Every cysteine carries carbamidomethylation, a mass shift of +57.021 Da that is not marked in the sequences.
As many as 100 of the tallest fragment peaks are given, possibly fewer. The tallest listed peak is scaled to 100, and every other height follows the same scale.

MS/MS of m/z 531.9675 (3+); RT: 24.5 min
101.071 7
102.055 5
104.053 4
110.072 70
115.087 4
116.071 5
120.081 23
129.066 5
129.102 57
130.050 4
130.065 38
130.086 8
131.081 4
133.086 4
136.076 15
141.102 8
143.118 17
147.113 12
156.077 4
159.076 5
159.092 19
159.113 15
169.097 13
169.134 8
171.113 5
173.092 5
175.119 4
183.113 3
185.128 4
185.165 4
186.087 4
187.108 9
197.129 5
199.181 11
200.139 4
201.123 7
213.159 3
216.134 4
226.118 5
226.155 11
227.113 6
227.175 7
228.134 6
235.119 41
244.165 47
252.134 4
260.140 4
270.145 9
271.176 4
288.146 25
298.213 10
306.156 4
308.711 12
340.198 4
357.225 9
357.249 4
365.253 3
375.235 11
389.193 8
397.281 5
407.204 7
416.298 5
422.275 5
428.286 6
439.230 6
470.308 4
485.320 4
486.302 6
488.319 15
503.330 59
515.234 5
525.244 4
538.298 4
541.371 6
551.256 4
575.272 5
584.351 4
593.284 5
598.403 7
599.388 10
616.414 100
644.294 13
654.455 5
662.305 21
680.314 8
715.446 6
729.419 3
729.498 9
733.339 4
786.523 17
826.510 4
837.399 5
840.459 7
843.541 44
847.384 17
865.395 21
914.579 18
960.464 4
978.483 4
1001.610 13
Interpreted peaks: y1 +K 147.11, y3 +RI 416.30, y4 +S 503.33, y5 +I 616.41, y5^2 308.71, y6 +I 729.50, y6^2 365.25, y7 +G 786.52, y8 +G 843.54, y8^2 422.28, y9 +A 914.58, y10 +S 1001.61, b2 +HP 235.12, b3 +A 306.16, b4 +T 407.20, b5 +W 593.28, b6 +S 680.31, b9 +AGG 865.40, b10 +I 978.48, y1-H2O 129.10, y1-NH3 130.09, y3-NH3^2 200.14, y4-H2O 485.32, y4-NH3 486.30, y5-H2O 598.40, y5-NH3 599.39, y8-NH3 826.51, b3-H2O 288.15, b4-H2O 389.19, b5-H2O 575.27, b6-H2O 662.31, b7-H2O 733.34, b9-H2O 847.38, b10-H2O 960.46, a9 837.40, internal AG-CO 101.07, internal AG 129.07, internal SA-CO 131.08, internal PA-CO 141.10, internal GI-CO 143.12, internal SA 159.08, internal PA 169.10, internal GI 171.11, internal AT 173.09, internal IS-H2O 183.11, internal AGG 186.09, internal II-CO 199.18, internal IS 201.12, internal II 227.18, internal GGI 228.13, internal PAT-H2O 252.13, internal PAT 270.15, internal ISR 357.23, internal IISR 470.31, imm. H 110.07, imm. W 159.09
Assignment: HPATWSAGGIISRIK (prob. 0.99)
Modified residues: none
Molecular formula: C72H116N22O19
Calculated mass: 1592.8787 Da
Bond coverage: 12 of 14
Protein's organism: Homo sapiens
Neutral mass: 1592.881 Da

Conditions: Source organism: Homo sapiens. Experimental condition: strain: EBV-transformed B-lymphoblastoid cell line; material: cells; medium: RPMI with 10% fetal calf serum; extract: HLA-DQ bound peptides, anti-DQ affinity purification and acid elution; method: nano-LC C18, Q Exactive data-dependent acquisition, positive mode. Fragment ions were generated by HCD.